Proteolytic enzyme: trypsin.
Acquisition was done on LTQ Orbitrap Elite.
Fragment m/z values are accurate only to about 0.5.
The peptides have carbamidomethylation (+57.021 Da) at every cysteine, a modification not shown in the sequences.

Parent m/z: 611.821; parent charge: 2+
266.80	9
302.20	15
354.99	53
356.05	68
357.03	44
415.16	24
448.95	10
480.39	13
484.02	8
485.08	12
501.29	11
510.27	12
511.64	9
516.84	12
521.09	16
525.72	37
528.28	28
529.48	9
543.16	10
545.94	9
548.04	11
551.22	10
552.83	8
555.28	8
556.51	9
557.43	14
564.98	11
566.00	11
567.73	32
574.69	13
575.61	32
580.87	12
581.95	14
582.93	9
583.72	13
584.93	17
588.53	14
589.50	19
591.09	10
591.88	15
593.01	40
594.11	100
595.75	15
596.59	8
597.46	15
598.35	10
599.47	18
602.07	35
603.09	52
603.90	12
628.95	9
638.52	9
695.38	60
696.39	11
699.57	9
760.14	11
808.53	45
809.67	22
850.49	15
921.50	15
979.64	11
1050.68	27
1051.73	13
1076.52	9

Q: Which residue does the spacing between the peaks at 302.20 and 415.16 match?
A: They sit 112.96 apart, and that matches leucine or isoleucine (L/I) (residue mass 113.08).

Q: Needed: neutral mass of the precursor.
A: Result 1221.627 Da; calc: (m/z − 1.00728) × 2.

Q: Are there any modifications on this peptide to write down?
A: No, nothing to report.

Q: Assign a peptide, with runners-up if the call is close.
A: TAELIQSDFAK
Assignment confidence: confident, 99%
Other candidates: none close

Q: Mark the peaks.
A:
- 480.39: y4
- 695.38: y6 +QS
- 808.53: y7 +I
- 921.50: y8 +L
- 1050.68: y9 +E
- 525.72: y9^2+
- 302.20: b3 +TAE
- 415.16: b4 +L
- 528.28: b5 +I
- 1076.52: b10
- 510.27: b5-H2O
- 603.09: p-H2O^2+
- 529.48: b5 M+1
- 696.39: y6 M+1
- 809.67: y7 M+1
- 1051.73: y9 M+1

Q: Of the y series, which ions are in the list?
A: y4, y6, y7, y8 and y9.

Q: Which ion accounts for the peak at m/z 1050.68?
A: That's y9 at m/z 1050.68, in other words the last 9 residues (ELIQSDFAK), charge 1+.